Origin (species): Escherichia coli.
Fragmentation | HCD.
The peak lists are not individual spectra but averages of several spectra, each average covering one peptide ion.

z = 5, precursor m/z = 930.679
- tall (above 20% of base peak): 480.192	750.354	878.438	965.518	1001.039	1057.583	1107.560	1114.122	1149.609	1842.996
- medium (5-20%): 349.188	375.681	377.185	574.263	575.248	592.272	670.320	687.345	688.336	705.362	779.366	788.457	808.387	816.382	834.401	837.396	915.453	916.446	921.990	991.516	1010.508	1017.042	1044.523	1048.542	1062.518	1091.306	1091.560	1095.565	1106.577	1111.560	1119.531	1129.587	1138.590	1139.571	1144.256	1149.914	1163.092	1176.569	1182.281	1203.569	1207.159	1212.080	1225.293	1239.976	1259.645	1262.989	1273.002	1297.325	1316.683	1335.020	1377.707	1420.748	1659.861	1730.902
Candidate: FTGANTLEVEGEN[Deamidated]GKTVINFDNAIIAAGSRPIQLPFIPHEDPR
Match probability: 0.45
Next best: FTGANTLEVEGENGKTVINFDN[Deamidated]AIIAAGSRPIQLPFIPHEDPR, 0.35; FTGANTLEVEGENGKTVIN[Deamidated]FDNAIIAAGSRPIQLPFIPHEDPR, 0.10
The doubt is over which residue is modified.
Protein match: Dihydrolipoyl dehydrogenase (lpdA, P0A9P0); Location: 119-161
Peaks accounted for (top candidate): y6 750.35 | y6++ 375.68 | y8 +FI 1010.51 | y9 +P 1107.56 | y17++ 965.52 | y18++ +A 1001.04 | y19++ +I 1057.58 | y20++ +I 1114.12 | b4 377.19 | b6 +NT 592.27 | b7 +L 705.36 | b8 +E 834.40 | b10 +VE 1062.52 | b11 +G 1119.53 | b22++ 1176.57 | b23++ +A 1212.08 | b36+++ 1262.99 | b6-H2O 574.26 | b6-NH3 575.25 | b7-H2O 687.35 | b7-NH3 688.34 | b8-H2O 816.38 | b9-H2O 915.45 | b9-NH3 916.45 | a4 349.19 | precursor++++ 1163.09